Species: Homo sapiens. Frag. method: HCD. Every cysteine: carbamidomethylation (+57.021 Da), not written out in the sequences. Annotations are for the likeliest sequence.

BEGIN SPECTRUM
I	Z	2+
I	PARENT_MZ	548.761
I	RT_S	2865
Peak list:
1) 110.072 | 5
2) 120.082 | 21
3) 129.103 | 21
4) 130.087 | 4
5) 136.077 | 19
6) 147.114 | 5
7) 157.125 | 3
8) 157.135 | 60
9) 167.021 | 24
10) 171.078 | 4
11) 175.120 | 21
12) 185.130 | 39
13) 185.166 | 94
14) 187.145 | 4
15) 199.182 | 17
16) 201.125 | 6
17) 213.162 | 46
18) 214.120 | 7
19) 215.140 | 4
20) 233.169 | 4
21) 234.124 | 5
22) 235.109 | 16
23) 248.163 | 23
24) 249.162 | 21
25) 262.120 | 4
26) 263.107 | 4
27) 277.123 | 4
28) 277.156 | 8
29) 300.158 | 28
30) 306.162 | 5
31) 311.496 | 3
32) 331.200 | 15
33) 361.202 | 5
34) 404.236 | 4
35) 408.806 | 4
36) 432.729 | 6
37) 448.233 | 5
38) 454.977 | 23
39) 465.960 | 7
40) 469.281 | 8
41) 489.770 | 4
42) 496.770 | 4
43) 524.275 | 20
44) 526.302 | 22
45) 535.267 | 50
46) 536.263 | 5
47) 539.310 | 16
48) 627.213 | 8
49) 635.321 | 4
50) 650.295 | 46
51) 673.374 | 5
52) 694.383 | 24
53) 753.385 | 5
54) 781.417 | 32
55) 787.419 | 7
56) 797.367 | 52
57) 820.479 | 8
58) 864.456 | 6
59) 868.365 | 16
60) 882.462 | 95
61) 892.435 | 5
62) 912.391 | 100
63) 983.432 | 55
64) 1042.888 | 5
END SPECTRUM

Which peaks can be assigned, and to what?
[(120.082, "imm(F)"), (157.135, "a2"), (175.120, "y1"), (185.130, "b2"), (235.109, "int DF-CO"), (263.107, "int DF"), (300.158, "b3"), (361.202, "y2"), (448.233, "y3"), (535.267, "y4"), (650.295, "y5"), (797.367, "y6"), (912.391, "y7"), (983.432, "y8")]

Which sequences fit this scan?
LADFN[+0.9840]SSWR
ID confidence: 99%